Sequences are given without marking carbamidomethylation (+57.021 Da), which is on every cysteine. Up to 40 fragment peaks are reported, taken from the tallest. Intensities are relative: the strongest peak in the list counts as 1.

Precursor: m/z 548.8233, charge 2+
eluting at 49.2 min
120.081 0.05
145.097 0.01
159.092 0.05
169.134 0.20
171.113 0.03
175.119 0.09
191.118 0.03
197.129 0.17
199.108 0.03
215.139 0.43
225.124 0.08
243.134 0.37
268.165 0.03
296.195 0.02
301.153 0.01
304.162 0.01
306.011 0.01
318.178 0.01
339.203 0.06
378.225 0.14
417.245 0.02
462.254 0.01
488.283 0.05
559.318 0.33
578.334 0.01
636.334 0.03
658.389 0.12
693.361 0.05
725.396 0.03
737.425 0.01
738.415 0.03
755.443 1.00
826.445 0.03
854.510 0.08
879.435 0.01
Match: ELVPVAAIER (prob. 99%)
Molecular formula: C49H85N13O15 | Precursor mass error: +2.9 ppm | Intensity explained: 90% | Protein's organism: Brucella abortus | Order not shown by the fragments: E1-L2
Marked peaks: 755.443 = y7 | 215.139 = a2 | 243.134 = b2 | 559.318 = y5 | 169.134 = int VP-28 | 197.129 = int VP | 378.225 = y7^2+ | 658.389 = y6 | 175.119 = y1 | 854.510 = y8 | 225.124 = b2-18 | 339.203 = int PVAA | 488.283 = y4 | 268.165 = int PVA | 171.113 = int VA | 738.415 = y7-17 | 296.195 = int VPV | 417.245 = y3 | 737.425 = y7-18 | 304.162 = y2

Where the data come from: The sample material stems from Brucella abortus. Digestion protease: trypsin. Instrument used: Q Exactive.